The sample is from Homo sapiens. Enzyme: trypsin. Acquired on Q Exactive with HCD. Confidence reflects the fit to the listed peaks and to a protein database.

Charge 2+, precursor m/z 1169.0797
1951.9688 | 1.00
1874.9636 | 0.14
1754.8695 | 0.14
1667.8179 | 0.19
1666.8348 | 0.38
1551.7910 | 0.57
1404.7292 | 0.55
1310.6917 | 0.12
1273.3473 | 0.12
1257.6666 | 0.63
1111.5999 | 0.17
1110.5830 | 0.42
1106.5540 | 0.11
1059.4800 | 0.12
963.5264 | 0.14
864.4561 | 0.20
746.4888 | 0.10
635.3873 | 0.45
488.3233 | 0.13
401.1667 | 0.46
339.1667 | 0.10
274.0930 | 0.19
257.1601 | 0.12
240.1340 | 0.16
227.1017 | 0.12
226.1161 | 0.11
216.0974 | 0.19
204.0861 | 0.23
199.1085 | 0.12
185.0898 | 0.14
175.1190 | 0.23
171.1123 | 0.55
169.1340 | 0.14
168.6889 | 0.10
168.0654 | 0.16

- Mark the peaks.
  b2 (171.11) | y1 (175.12) | internal PT (199.11) | internal SQ (216.10) | b3-18 (240.13) | internal PTSD (401.17) | y4 (488.32) | y5 (635.39) | y7 (864.46) | y8 (963.53) | y9 (1110.58) | y10 (1257.67) | y11 (1404.73) | y12 (1551.79) | y13 (1666.83) | y16 (1951.97)

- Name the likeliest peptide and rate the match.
  VASQPTSDFFFFVNDFSILR [99%]

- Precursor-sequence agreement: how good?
  The calculated value is m/z 1169.0811, and the resulting error is -1.2 ppm.